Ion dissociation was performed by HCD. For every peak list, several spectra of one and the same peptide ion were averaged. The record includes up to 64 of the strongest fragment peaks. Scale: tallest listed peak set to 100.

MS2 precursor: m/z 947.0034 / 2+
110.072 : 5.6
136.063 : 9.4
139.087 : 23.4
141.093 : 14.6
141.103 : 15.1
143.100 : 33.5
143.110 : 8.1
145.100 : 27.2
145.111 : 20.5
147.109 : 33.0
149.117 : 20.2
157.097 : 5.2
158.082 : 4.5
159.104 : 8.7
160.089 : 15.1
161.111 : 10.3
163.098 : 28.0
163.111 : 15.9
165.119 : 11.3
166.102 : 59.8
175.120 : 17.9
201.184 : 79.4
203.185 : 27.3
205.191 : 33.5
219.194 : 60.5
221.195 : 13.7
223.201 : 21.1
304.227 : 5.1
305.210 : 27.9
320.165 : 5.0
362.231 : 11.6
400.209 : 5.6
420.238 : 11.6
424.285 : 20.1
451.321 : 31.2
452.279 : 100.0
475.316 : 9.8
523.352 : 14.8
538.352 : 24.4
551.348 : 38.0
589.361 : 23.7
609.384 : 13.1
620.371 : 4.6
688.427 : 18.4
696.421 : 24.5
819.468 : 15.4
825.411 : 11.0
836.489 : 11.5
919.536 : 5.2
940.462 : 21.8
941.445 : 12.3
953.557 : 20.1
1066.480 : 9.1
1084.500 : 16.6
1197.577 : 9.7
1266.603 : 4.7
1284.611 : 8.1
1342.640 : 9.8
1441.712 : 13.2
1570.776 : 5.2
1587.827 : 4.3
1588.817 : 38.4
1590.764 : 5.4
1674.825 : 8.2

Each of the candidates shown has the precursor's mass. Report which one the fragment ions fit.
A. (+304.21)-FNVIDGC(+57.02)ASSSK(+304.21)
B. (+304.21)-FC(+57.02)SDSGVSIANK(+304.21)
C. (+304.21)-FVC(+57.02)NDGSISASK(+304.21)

C, that is, (+304.21)-FVC(+57.02)NDGSISASK(+304.21). b and y ions with a match: 4 for A, 4 for B and 14 for C.

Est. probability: 99%
Fragment matches: 305.210 tag ion; 424.285 a1; 451.321 y1; 452.279 b1; 523.352 a2; 538.352 y2; 551.348 b2; 609.384 y3; 696.421 y4; 825.411 b4; 940.462 b5; 953.557 y7; 1066.480 b7-H2O; 1084.500 b7; 1197.577 b8; 1266.603 b9-H2O; 1284.611 b9; 1342.640 y10; 1441.712 y11